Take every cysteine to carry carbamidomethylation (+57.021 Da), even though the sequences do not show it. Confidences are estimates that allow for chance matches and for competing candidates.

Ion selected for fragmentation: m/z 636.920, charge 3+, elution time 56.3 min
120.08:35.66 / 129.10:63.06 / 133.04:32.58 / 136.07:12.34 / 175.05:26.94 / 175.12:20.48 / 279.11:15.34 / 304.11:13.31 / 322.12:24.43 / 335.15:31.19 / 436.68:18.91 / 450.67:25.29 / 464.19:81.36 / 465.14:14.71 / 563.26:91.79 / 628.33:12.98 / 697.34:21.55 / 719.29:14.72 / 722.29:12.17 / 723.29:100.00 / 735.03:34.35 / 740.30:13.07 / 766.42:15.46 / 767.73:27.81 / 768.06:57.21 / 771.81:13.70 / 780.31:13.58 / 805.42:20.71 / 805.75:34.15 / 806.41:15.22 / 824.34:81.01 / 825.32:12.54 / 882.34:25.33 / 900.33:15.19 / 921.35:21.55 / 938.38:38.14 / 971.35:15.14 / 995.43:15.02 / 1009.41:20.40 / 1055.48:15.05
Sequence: (ac)-CFDKFCANTCVECR [99%]
Formula: C77H117N23O26S4
Share of listed intensity explained: 61%
Bonds covered: 11 of 13
Protein's organism: Homo sapiens
Neutral mass: 1907.738 Da
Order taken from the database: C1-F2, K4-F5
Annotated peaks:
120.08  immonium F
133.04  immonium C(cam)
175.05  a1+
175.12  y1+
322.12  a2+
335.15  y2+
450.67  b6++
464.19  y3+
465.14  b3+
563.26  y4+
722.29  b5-H2O+
723.29  y5+
740.30  b5+
771.81  y12-NH3++
780.31  y12++
824.34  y6+
900.33  b6+
921.35  y7-NH3+
938.38  y7+
1009.41  y8+

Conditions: The sample material stems from Homo sapiens. The peptides come from proteins digested with trypsin. Fragmentation was done with HCD.